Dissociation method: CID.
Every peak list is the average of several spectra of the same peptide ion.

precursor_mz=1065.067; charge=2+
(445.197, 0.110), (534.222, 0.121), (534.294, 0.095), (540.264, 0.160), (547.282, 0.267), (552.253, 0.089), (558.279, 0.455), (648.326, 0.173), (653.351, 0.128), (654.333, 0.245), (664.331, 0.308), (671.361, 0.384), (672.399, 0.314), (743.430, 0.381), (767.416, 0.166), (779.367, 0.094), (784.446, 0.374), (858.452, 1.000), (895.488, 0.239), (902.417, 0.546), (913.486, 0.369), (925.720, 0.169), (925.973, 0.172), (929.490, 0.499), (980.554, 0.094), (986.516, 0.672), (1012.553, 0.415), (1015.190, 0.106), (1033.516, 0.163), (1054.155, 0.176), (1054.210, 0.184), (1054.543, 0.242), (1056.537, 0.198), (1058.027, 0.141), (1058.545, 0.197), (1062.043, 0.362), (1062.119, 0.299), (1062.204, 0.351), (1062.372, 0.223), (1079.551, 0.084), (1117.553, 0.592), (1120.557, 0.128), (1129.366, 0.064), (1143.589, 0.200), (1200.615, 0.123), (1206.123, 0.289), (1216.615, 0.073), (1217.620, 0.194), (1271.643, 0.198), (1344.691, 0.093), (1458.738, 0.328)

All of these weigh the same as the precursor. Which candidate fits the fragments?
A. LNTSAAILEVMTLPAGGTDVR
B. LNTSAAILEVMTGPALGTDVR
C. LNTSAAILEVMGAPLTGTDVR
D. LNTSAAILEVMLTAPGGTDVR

LNTSAAILEVMGAPLTGTDVR (C). Counting the matched b and y ions gives 11 for A, 11 for B, 16 for C and 11 for D.

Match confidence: 99%
Assigned peaks: 540.26 = b_6-18 | 547.28 = y_5 | 558.28 = b_6 | 648.33 = y_6 | 653.35 = b_7-18 | 654.33 = b_7-17 | 664.33 = y_13-18^2 | 671.36 = b_7 | 767.42 = b_8-17 | 784.45 = b_8 | 858.45 = y_8 | 895.49 = b_9-18 | 913.49 = b_9 | 929.49 = y_9 | 986.52 = y_10 | 1012.55 = b_10 | 1056.54 = prec-17^2 | 1117.55 = y_11 | 1143.59 = b_11 | 1200.62 = b_12 | 1216.62 = y_12 | 1271.64 = b_13 | 1458.74 = y_14